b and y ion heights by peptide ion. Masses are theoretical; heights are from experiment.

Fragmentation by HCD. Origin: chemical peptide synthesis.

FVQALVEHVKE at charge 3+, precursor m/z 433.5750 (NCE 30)
148.060	100	y1
247.144	44	b2
276.155	75	y2
370.701	23	y6²⁺
375.224	20	y3
427.243	28	y7²⁺
462.761	28	y8²⁺
512.283	41	y4
641.325	56	y5
740.394	62	y6
853.478	44	y7
924.515	39	y8

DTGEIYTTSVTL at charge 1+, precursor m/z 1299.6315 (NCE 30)
217.082	17	b2
233.150	6	y2
274.103	5	b3
403.146	100	b4
516.230	63	b5
679.293	33	b6
780.341	27	b7
881.389	5	b8

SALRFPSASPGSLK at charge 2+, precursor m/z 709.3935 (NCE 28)
147.113	39	y1
159.076	3	b2
260.197	28	y2
272.160	3	b3
347.229	11	y3
404.250	4	y4
428.262	20	b4
459.246	4	b9²⁺
501.303	88	y5
507.772	3	b10²⁺
536.283	6	b11²⁺
573.817	2	y11²⁺
575.330	16	b5
579.799	13	b12²⁺
588.335	16	y6
630.359	9	y12²⁺
636.341	8	b13²⁺
659.372	5	y7
665.878	2	y13²⁺
672.383	2	b6
746.404	4	y8
759.415	6	b7
830.452	24	b8
843.457	26	y9
917.484	100	b9
990.525	13	y10
1071.558	12	b11
1146.627	3	y11
1158.590	31	b12
1271.674	31	b13

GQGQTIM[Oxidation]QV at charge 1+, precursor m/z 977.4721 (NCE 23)
246.145	9	y2
371.167	6	b4
393.180	100	y3
472.215	11	b5
506.264	39	y4
585.299	76	b6
607.312	41	y5
732.334	57	b7
735.371	11	y6
792.392	57	y7
860.393	75	b8

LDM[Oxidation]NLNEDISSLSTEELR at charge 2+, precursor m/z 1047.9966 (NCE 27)
175.119	18	y1
288.203	20	y2
376.154	16	b3
417.246	15	y3
490.197	27	b4
546.288	15	y4
603.281	44	b5
647.336	26	y5
717.324	12	b6
734.368	82	y6
846.366	17	b7
847.452	31	y7
934.484	54	y8
961.393	20	b8
1021.516	100	y9
1074.477	10	b9
1134.600	44	y10
1249.627	51	y11
1361.625	5	b12
1378.670	41	y12
1492.713	91	y13
1605.797	17	y14
1719.840	8	y15

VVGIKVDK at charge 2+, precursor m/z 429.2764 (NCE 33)
147.113	12	y1
199.144	17	b2
256.166	9	b3
262.140	13	y2
330.208	10	y6²⁺
361.208	27	y3
369.250	3	b4
379.742	21	y7²⁺
489.303	25	y4
497.345	9	b5
602.387	7	y5
659.409	100	y6
711.440	1	b7
758.477	27	y7

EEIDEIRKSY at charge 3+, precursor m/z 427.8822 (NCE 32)
182.081	36	y1
259.092	3	b2
269.113	11	y2
333.700	17	y5²⁺
397.208	4	y3
398.222	22	y6²⁺
455.735	100	y7²⁺
512.277	28	y8²⁺
553.309	14	y4
576.798	3	y9²⁺
666.393	27	y5
795.436	22	y6
910.463	46	y7

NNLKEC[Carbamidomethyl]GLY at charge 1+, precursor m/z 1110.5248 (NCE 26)
229.093	25	b2
342.177	49	b3
470.272	12	b4
599.315	53	b5
759.345	43	b6
769.355	41	y6
816.367	19	b7
882.439	21	y7
929.451	100	b8
996.482	4	y8

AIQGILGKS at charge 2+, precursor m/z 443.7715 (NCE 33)
106.050	7	y1
185.128	55	b2
234.145	38	y2
259.171	2	y5²⁺
291.166	100	y3
313.187	11	b3
351.711	4	y7²⁺
370.208	22	b4
404.250	82	y4
408.253	2	y8²⁺
483.293	4	b5
517.334	13	y5
574.356	78	y6
702.414	51	y7
815.499	3	y8

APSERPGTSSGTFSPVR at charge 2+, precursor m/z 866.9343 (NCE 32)
169.097	7	b2
175.119	40	y1
371.240	9	y3
541.273	44	b5
596.801	8	y12²⁺
674.852	46	y13²⁺
739.373	4	y14²⁺
763.410	6	y7
782.889	9	y15²⁺
831.416	6	y16²⁺
937.474	11	y9
1027.480	6	b11
1095.543	6	y11
1128.528	6	b12
1192.596	100	y12
1275.596	7	b13
1362.628	28	b14
1558.750	19	b16